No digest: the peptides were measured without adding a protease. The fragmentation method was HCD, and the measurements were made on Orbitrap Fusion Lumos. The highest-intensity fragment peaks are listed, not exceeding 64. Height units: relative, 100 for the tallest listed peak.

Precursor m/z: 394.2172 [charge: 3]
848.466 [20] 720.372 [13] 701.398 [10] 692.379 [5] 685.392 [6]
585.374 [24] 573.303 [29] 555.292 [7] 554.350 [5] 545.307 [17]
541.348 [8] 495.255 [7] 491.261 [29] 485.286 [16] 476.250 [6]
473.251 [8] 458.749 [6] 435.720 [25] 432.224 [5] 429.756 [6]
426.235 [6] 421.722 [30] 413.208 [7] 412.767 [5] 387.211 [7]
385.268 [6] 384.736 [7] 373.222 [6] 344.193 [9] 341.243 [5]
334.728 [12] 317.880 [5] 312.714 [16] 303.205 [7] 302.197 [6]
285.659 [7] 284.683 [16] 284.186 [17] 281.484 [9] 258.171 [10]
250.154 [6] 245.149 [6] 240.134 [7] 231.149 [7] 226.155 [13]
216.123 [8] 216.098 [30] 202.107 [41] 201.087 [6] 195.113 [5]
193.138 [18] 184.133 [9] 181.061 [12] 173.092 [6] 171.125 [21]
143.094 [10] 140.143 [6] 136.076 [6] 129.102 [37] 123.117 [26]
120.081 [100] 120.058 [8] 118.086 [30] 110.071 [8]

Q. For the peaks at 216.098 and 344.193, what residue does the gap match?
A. The residue mass of lysine (K) is 128.095, which matches the gap of 128.095.

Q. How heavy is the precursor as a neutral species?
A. Applying (m/z − 1.00728) × 3 yields 1179.630 Da.

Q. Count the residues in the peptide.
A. The peptide is 10 residues long.

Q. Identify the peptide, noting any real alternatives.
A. SQKFPKAEFV
Est. probability: 0.98

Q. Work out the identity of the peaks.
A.
118.086 y(1)
120.081 imm(F)
216.098 b(2)
285.659 b(5)-H2O(2+)
344.193 b(3)
373.222 internal-KFP
426.235 internal-PKAE
458.749 b(8)(2+)
473.251 b(4)-H2O
476.250 internal-KAEF
491.261 b(4)
573.303 internal-PKAEF

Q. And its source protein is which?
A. Albumin (ALB, P02769, Bos taurus), residues 243 to 252.

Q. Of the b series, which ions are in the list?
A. b2, b3, b4 and b8.

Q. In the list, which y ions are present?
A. y1.

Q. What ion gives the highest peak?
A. m/z: 120.081 | Ion: imm(F) | Description: the immonium ion of phenylalanine